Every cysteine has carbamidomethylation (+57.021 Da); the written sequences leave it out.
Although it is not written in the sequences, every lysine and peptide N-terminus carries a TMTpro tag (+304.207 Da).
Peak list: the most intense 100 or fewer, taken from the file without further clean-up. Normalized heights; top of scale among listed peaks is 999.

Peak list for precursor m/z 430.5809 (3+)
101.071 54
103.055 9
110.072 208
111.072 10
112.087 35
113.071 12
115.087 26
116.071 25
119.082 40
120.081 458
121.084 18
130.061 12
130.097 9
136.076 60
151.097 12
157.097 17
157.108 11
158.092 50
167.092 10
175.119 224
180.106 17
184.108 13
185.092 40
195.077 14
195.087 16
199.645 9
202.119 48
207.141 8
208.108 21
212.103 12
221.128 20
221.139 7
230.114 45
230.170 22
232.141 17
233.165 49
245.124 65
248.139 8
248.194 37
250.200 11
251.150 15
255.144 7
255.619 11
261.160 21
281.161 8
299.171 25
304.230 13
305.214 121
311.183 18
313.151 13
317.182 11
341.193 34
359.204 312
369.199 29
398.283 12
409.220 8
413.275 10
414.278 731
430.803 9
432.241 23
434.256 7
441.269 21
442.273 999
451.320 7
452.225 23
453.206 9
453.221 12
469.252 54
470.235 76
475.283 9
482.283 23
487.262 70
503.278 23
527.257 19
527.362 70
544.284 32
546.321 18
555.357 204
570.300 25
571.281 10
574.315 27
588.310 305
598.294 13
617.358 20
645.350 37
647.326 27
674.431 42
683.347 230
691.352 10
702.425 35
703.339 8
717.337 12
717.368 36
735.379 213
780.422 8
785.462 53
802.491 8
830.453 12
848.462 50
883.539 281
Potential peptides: {"HLFTQPSR": "almost certain, 99%"}
Elemental formula: C52[13C]7H93N15[15N]2O15
Precursor mass error: -0.3 ppm
Cleavages seen: 6 of 7
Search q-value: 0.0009
Protein match: Transmembrane protein 135 (TMEM135, Q86UB9)
Residues: 280-287
Taxon: Homo sapiens
Stretches of unproven order: P6-S7
Marked peaks:
101.071 → Q immonium
110.072 → H immonium
112.087 → R-NH3 immonium
120.081 → F immonium
121.084 → F immonium M+1
157.097 → int(PS-CO)
157.108 → y1-H2O
158.092 → y1-NH3
175.119 → y1
180.106 → y3++
185.092 → int(PS)
202.119 → int(TQ-CO)
212.103 → int(TQ-H2O)
230.114 → int(TQ)
233.165 → int(LF-CO)
245.124 → y2-NH3
261.160 → int(LF)
305.214 → whole tag
313.151 → int(QPS)
341.193 → y3-H2O
359.204 → y3
414.278 → a1
442.273 → b1
469.252 → y4-H2O
470.235 → y4-NH3
487.262 → y4
527.362 → a2
555.357 → b2
570.300 → y5-H2O
571.281 → y5-NH3
588.310 → y5
674.431 → a3
702.425 → b3
717.368 → y6-H2O
735.379 → y6
785.462 → b4-H2O
830.453 → y7-H2O
848.462 → y7

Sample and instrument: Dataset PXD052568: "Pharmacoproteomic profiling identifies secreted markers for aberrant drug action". Origin (species): Homo sapiens. The study profiled the effects of 46 drugs and 8 tool compounds with different levels of liver-injury concern on the secretome of HepaRG hepatocyte-like cells, using TMT-based proteomics. Intracellular thermal proteome profiling was used to link dysregulated mechanisms to extracellular markers. Sample conditions: strain: HepaRG. Proteins were cut into peptides with trypsin.